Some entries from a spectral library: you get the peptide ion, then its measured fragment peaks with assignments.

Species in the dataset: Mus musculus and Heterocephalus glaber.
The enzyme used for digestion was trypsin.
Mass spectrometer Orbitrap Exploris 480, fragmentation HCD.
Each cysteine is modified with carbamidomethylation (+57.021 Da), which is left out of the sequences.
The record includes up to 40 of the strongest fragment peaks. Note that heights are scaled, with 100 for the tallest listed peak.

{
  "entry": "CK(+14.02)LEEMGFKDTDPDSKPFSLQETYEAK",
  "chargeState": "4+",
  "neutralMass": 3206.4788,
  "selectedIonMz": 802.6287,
  "msms": {"120.081": [12, "Imm-F"], "129.102": [100, "y1-H2O"], "136.076": [25, "Imm-Y"], "147.059": 15, "147.113": [22, "y1"], "183.114": 18, "213.086": [11, "internal-DP"], "216.135": [15, "internal-SK"], "218.150": [25, "y2"], "227.926": 15, "227.959": 19, "286.121": [14, "b2-NH3"], "303.148": [23, "b2"], "416.235": [16, "b3"], "428.217": 23, "611.301": [11, "y5"], "626.783": [11, "b10++"], "656.826": [40, "y11++"], "674.317": [13, "b5"], "734.826": [46, "b12++"], "740.343": [13, "y6"], "764.385": [15, "y13++"], "781.377": 56, "840.868": [18, "b14++"], "868.404": [19, "y7"], "870.425": [43, "y15++"], "884.387": [12, "b15++"], "884.875": 11, "969.467": [17, "y17-H2O++"], "981.474": [14, "y8"], "1009.444": [31, "b8"], "1009.928": 15, "1035.964": [12, "y18++"], "1066.481": 12, "1068.514": [34, "y9"], "1130.501": 13, "1166.512": 17, "1215.592": [15, "y10"], "1312.645": [71, "y11"], "1314.635": 12}
}
Chance of being right: 0.90

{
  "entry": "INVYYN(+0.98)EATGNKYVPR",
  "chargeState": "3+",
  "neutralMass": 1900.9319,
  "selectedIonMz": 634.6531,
  "msms": {"136.076": [54, "Imm-Y"], "141.102": 7, "183.113": 15, "186.124": [21, "y3++"], "200.140": [9, "a2"], "211.108": [20, "b2-NH3"], "214.119": [14, "internal-NV"], "227.955": 16, "228.135": [100, "b2"], "235.144": [17, "internal-VY-CO"], "263.139": [13, "internal-VY"], "272.172": [37, "y2"], "282.182": 16, "299.139": 26, "327.203": [21, "b3"], "371.240": [14, "y3"], "377.180": [9, "internal-NVY"], "445.246": 15, "503.282": [14, "y9++"], "534.304": [22, "y4"], "558.797": [8, "y10-H2O++"], "559.293": [10, "y10-H2O++ isotope"], "567.799": [25, "y10++"], "616.306": [8, "y11-H2O++"], "616.807": [10, "y11-H2O++ isotope"], "617.302": 8, "625.314": [57, "y11++"], "662.399": [13, "y5"], "697.841": [9, "y12-H2O++"], "698.332": [8, "y12-NH3++"], "706.845": [60, "y12++"], "788.378": [40, "y13++"], "833.462": [30, "y7"], "837.912": [10, "y14++"], "934.514": [31, "y8"], "936.504": 7, "1005.551": [41, "y9"], "1134.594": [12, "y10"], "1249.620": [50, "y11"], "1412.686": [16, "y12"]}
}
Chance of being right: 0.99

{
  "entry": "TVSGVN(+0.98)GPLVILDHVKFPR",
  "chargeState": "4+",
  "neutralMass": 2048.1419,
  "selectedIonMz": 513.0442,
  "msms": {"129.102": 10, "173.129": [100, "a2"], "183.149": [14, "internal-PL-CO"], "185.166": [10, "internal-LV-CO"], "201.124": [26, "b2"], "211.144": [9, "internal-PL"], "213.161": [10, "internal-LV"], "227.931": 14, "227.961": 10, "244.129": [8, "internal-VSG"], "272.172": [11, "y2"], "355.199": 8, "383.194": [8, "internal-N(+0.98)GPL"], "392.235": [20, "y6++"], "419.243": [17, "y3"], "449.748": [15, "y7++"], "450.288": 12, "454.268": 8, "478.626": [13, "y12+++"], "482.264": 11, "506.291": [30, "y8++"], "547.335": [34, "y4"], "562.834": [60, "y9++"], "578.319": 8, "598.281": [8, "b7-H2O"], "602.772": 14, "612.369": [49, "y10++"], "616.293": [14, "b7"], "646.408": [18, "y5"], "666.802": 8, "668.913": [18, "y11++"], "717.436": [15, "y12++"], "731.326": 10, "745.947": [7, "y13++"], "746.451": [10, "y13++ isotope"], "783.464": [24, "y6"], "803.459": [30, "y14++"], "898.491": [25, "y7"], "1011.574": [25, "y8"], "1124.655": [27, "y9"]}
}
Chance of being right: 0.98